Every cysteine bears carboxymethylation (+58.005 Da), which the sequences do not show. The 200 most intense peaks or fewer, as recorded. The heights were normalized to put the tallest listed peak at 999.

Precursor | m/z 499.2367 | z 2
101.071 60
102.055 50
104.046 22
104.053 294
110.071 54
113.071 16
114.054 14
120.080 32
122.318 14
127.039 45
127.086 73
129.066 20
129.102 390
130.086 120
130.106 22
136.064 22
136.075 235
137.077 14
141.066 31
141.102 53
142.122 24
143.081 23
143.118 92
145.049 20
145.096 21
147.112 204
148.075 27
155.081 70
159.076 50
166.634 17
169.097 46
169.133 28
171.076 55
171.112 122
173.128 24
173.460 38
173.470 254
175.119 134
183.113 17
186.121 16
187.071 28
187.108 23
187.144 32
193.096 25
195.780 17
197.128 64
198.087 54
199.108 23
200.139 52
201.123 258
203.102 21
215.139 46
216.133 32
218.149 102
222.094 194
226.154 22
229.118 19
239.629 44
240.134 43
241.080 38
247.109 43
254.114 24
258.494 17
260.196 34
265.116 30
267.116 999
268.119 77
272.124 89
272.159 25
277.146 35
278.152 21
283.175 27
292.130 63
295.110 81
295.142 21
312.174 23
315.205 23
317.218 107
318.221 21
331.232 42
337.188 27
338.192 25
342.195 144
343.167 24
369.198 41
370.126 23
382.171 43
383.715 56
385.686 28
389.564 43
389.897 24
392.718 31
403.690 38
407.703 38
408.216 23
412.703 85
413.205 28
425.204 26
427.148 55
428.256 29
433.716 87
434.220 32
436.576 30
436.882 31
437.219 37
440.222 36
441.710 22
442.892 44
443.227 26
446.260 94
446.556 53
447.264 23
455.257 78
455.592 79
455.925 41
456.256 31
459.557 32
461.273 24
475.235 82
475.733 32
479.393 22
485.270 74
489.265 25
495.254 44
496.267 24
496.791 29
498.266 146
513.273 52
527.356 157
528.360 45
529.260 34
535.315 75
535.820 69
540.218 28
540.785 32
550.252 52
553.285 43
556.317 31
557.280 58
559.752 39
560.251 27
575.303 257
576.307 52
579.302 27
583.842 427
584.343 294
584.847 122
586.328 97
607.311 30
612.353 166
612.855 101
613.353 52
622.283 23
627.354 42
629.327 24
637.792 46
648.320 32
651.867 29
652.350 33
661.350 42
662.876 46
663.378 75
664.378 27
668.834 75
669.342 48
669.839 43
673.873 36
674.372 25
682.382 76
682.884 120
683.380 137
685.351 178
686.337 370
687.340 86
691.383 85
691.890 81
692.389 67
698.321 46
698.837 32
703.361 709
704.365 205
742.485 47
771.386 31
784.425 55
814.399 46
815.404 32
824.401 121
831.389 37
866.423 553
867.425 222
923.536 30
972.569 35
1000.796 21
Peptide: MYQEEGLK (confidence 0.99)
Molecular formula: C43H68N10O15S; Theoretical neutral mass: 996.4586 Da; Bond coverage: 7 of 7; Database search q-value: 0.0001; Neutral mass: 996.459 Da; Stretches of unproven order: none
Fragment ions: Q immonium at 101.071; E immonium at 102.055; M immonium at 104.053; y1-H2O at 129.102; y1-NH3 at 130.086; y1-H2O M+1 at 130.106; Y immonium at 136.075; Y immonium M+1 at 137.077; y1 at 147.112; EG-CO internal at 159.076; EG internal at 187.071; y2 at 260.196; a2 at 267.116; a2 M+1 at 268.119; YQ internal at 292.130; b2 at 295.110; y3 at 317.218; y3 M+1 at 318.221; y7-NH3++ at 425.204; y7++ at 433.716; y7++ M+1 at 434.220; y4 at 446.260; y4 M+1 at 447.264; y5 at 575.303; y5 M+1 at 576.307; y6-H2O at 685.351; y6-NH3 at 686.337; y6-NH3 M+1 at 687.340; y6 at 703.361; y6 M+1 at 704.365; y7 at 866.423; y7 M+1 at 867.425
Apparently also in the isolation window: IGTGPPTESKPVIAK (3+, m/z 498.96): b2 at 171.112; y2 at 218.149; b3 at 272.159; y3 at 331.232; y5 at 527.356; y7 at 742.485; y9 at 972.569

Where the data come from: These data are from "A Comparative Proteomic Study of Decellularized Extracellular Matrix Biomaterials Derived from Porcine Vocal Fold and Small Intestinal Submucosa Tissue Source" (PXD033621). Species of origin: Sus scrofa. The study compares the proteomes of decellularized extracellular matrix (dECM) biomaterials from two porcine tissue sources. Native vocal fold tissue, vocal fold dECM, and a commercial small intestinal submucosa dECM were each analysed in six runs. The sample: material: vocal fold; treatment: native (not decellularized). Protease: trypsin. Spectra were acquired on Orbitrap Fusion.